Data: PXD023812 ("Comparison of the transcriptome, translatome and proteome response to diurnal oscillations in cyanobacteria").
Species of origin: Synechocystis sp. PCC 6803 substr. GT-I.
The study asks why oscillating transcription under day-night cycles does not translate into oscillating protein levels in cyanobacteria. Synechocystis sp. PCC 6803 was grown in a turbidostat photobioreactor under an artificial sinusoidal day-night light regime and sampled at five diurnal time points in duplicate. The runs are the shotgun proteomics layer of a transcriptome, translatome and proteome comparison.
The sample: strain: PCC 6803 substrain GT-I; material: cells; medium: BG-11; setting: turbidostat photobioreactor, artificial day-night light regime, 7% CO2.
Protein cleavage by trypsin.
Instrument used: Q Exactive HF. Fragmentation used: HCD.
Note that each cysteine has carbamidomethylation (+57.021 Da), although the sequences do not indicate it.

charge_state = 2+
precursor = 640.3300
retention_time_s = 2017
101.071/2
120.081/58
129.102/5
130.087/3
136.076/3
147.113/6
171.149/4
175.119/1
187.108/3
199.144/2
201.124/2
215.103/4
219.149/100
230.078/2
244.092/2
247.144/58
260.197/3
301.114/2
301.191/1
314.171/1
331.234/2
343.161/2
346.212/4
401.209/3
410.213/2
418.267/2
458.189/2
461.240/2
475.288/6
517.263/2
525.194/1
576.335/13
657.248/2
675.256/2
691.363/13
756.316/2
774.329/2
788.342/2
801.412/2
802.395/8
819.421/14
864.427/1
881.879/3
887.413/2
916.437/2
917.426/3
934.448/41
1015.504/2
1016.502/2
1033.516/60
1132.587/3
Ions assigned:
* 147.113 = y1 +K
* 260.197 = y2 +I
* 331.234 = y3 +A
* 418.267 = y4 +S
* 475.288 = y5 +G
* 576.335 = y6 +T
* 691.363 = y7 +D
* 819.421 = y8 +Q
* 410.213 = y8 2+
* 934.448 = y9 +D
* 1033.516 = y10 +V
* 517.263 = y10 2+
* 1132.587 = y11 +V
* 247.144 = b2 +FV
* 346.212 = b3 +V
* 461.240 = b4 +D
* 129.102 = y1-H2O
* 130.087 = y1-NH3
* 801.412 = y8-H2O
* 802.395 = y8-NH3
* 401.209 = y8-H2O 2+
* 916.437 = y9-H2O
* 917.426 = y9-NH3
* 1015.504 = y10-H2O
* 788.342 = b7-NH3
* 219.149 = a2
* 171.149 = int VV-CO
* 187.108 = int VD-CO
* 199.144 = int VV
* 215.103 = int VD
* 244.092 = int DQ
* 314.171 = int VVD
* 343.161 = int VDQ
* 458.189 = int VDQD
* 101.071 = imm Q
* 120.081 = imm F
* 1016.502 = y10-H2O isotope
Sequence: FVVDQDTGSAIK, firm
Mods: none
Chemical formula: C56H90N14O20
Error: -0.1 ppm
Share of listed intensity explained: 94%
Bonds covered: 11 of 11
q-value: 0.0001
Protein: peptidoglycan lytic exotransglycosylase (mltA, Q55666)
Protein positions: 338-349
Species: Synechocystis sp.